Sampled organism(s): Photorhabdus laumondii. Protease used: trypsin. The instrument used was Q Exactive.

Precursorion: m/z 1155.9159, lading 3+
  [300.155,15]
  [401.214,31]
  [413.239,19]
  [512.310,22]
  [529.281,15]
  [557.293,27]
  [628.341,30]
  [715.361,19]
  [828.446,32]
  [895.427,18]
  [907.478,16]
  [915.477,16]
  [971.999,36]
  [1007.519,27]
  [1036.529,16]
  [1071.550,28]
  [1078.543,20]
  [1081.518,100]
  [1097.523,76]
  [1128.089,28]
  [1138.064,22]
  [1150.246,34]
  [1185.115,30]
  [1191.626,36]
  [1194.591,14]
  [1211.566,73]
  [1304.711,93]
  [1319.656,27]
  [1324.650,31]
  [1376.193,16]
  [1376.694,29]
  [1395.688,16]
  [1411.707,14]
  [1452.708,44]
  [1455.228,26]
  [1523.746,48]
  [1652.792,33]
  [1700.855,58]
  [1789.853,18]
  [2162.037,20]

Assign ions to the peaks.
y3 (401.214); b5 (557.293); y5 (628.341); b7 (715.361); b8 (828.446); y16²⁺ (895.427); b16²⁺ (907.478); b9 (915.477); b17²⁺ (971.999); b18²⁺ (1007.519); b20²⁺ (1071.550); b10 (1078.543); y19²⁺ (1081.518); y9 (1097.523); b21²⁺ (1128.089); y20²⁺ (1138.064); prec-NH3³⁺ (1150.246); b22²⁺ (1185.115); b11 (1191.626); y10 (1211.566); b12 (1304.711); y23²⁺ (1319.656); y11 (1324.650); y24²⁺ (1376.193); y24²⁺ iso1 (1376.694); y12 (1395.688); y25²⁺ (1411.707); y13 (1452.708); y26²⁺ (1455.228); y14 (1523.746); y15 (1652.792); y16 (1789.853); y19 (2162.037)

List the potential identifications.
KGEEISALSYLLPQFHEAGAINPQEDVQPER (confidence 0.99)
Probably mixed in: DIAIVVPENVAVEDVLAEC(+57.02)KK (2+, m/z 1156.12): b3 (300.155); b4 (413.239); b5 (512.310); y15 (1700.855)